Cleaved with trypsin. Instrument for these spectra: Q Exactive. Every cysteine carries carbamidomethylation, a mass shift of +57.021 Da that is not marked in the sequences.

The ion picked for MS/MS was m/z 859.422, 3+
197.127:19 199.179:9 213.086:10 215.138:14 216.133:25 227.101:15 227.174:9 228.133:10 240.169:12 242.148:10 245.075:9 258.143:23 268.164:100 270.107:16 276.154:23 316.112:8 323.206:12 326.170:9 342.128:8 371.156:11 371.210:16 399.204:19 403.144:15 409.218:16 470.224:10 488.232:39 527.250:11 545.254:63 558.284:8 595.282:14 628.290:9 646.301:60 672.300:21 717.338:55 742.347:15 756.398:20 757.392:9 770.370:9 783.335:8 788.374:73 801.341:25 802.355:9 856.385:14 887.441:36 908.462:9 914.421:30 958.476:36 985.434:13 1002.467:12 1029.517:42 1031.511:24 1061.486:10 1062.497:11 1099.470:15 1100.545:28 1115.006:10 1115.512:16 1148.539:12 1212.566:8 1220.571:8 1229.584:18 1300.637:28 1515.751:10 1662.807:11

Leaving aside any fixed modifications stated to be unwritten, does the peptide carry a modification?
Nope.

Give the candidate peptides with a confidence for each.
{"PGLMSADEIFSKAEAAAVAATGPDEK": "99%"}

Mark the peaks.
- PD internal, 213.086
- SK internal, 216.133
- a_3, 240.169
- AAV internal, 242.148
- DE internal, 245.075
- y_2-H2O, 258.143
- b_3, 268.164
- GPD internal, 270.107
- y_2, 276.154
- ADE internal, 316.112
- PDE internal, 342.128
- TGPD internal, 371.156
- a_4, 371.210
- b_4, 399.204
- SADE internal, 403.144
- y_4-H2O, 470.224
- y_4, 488.232
- y_5-H2O, 527.250
- y_5, 545.254
- y_6-H2O, 628.290
- y_6, 646.301
- b_7, 672.300
- y_7, 717.338
- y_8-H2O, 770.370
- b_8-H2O, 783.335
- y_8, 788.374
- b_8, 801.341
- y_9, 887.441
- b_9, 914.421
- y_10, 958.476
- y_11, 1029.517
- b_10, 1061.486
- b_10 13C, 1062.497
- y_12, 1100.545
- y_13-NH3, 1212.566
- y_13, 1229.584
- y_14, 1300.637
- y_16, 1515.751
- y_17, 1662.807

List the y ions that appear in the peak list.
y2, y4, y5, y6, y7, y8, y9, y10, y11, y12, y13, y14, y16 and y17.

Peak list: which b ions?
b3, b4, b7, b8, b9 and b10.